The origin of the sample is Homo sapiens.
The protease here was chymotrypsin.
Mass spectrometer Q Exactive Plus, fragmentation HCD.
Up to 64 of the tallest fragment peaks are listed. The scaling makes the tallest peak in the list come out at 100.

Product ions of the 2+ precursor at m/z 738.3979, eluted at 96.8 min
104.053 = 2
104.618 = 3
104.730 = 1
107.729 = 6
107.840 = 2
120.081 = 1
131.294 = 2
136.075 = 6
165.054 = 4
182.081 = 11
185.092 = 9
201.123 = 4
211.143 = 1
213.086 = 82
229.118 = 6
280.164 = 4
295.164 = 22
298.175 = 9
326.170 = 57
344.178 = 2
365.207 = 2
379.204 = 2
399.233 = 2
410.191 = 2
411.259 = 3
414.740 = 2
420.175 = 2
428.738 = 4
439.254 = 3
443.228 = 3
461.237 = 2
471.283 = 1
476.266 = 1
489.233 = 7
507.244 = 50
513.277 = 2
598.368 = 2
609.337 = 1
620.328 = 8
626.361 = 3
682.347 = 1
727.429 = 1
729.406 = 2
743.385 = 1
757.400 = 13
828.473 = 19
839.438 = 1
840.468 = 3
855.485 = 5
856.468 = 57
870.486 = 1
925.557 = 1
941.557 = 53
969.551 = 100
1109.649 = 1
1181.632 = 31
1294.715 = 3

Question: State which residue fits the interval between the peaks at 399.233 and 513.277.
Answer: Gap of 114.044 observed, consistent with residue mass 114.043 for asparagine (N).

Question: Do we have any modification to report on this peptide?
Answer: No.

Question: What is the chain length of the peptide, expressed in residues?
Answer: 12 residues long.

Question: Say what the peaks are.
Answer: 182.081 y1, 295.164 y2, 410.191 y3, 507.244 y4, 620.328 y5, 399.233 b3, 513.277 b4, 626.361 b5, 757.400 b6, 379.204 b6++, 856.468 b7, 428.738 b7++, 969.551 b8, 1181.632 b10, 1294.715 b11, 489.233 y4-H2O, 609.337 b5-NH3, 839.438 b7-NH3, 598.368 a5, 729.406 a6, 828.473 a7, 941.557 a8, 185.092 internal-PD-CO, 201.123 internal-DL-CO, 211.143 internal-IP, 213.086 internal-PD, 229.118 internal-DL, 326.170 internal-IPD, 439.254 internal-IPDL, 104.053 imm(M), 136.075 imm(Y)

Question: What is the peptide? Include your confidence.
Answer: LERNIMVIPDLY
Estimated confidence: almost certain
Lower-ranked matches: -

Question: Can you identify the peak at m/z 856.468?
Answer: It is b7 at m/z 856.468: the first 7 residues (LERNIMV), charge 1+.